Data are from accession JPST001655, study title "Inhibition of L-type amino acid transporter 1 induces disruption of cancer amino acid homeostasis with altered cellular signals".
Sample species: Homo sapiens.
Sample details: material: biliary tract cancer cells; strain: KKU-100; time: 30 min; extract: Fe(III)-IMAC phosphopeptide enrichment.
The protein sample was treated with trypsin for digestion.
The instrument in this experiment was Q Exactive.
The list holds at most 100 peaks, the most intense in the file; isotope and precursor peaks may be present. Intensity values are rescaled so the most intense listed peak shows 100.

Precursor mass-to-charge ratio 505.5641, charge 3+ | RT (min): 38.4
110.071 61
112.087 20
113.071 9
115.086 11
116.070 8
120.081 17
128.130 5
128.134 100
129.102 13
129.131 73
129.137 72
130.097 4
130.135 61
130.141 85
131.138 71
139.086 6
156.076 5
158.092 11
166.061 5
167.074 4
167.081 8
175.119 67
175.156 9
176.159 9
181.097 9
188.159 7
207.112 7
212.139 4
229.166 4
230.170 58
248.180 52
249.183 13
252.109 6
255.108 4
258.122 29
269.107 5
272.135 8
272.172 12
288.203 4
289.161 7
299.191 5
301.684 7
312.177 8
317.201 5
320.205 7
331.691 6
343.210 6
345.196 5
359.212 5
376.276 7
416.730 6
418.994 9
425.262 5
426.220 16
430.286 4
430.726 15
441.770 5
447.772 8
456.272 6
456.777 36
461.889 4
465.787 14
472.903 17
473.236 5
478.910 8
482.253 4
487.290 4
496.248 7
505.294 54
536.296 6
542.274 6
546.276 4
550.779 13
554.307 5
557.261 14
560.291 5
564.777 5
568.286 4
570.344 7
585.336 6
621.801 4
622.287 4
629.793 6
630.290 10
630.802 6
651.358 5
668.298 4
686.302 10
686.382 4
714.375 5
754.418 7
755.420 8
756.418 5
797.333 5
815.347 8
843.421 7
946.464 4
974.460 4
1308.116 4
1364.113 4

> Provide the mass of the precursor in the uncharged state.
1513.670 Da, calculated as (m/z − 1.00728) × 3.

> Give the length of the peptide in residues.
Its length is 9 residues.

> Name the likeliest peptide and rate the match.
[TMT6plex]-FS[Phospho]REEMHNR (99%)

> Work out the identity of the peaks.
imm(H) 110.071; imm(R-NH3) 112.087; imm(F) 120.081; reporter ion 128.130; reporter ion 128.134; reporter ion 129.131; reporter ion 129.137; reporter ion 130.135; reporter ion 130.141; reporter ion 131.138; y1-NH3 158.092; y1 175.119; cleaved tag 230.170; y2-NH3 272.135; y2 289.161; b3-H3PO4++ 301.684; y3 426.220; b5-H3PO4++ 430.726; prec-H3PO4+++ 472.903; prec-H3PO4+++ M+1 473.236; b6-H3PO4++ 496.248; y4 557.261; b7-H3PO4++ 564.777; b8-H3PO4++ 621.801; y5-H2O 668.298; y5 686.302; y6-H2O 797.333; y6 815.347

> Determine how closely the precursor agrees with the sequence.
Theoretical m/z = 505.5639, thus error = +0.3 ppm.

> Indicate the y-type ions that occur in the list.
y1, y2, y3, y4, y5 and y6.